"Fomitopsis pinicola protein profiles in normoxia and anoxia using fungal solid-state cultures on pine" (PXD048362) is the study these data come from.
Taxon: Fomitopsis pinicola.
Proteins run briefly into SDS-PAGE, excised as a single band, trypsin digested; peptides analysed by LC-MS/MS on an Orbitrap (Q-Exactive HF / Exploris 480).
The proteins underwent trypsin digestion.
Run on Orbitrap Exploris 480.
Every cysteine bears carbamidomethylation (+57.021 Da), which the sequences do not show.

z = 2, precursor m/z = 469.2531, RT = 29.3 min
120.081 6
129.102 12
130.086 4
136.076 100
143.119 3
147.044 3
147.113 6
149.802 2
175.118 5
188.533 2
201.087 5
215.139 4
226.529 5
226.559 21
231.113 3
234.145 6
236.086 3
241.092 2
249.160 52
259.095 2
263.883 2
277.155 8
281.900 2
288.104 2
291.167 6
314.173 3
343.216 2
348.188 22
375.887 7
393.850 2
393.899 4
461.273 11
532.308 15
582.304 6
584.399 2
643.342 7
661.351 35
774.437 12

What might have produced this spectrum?
1. YLEAIGGSK: very high, 99%

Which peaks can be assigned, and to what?
129.10: y1-H2O | 130.09: y1-NH3 | 136.08: immonium Y | 147.11: y1 | 201.09: int. EA | 234.15: y2 | 249.16: a2 | 277.16: b2 | 291.17: y3 | 314.17: int. LEA | 348.19: y4 | 461.27: y5 | 532.31: y6 | 643.34: y7-H2O | 661.35: y7 | 774.44: y8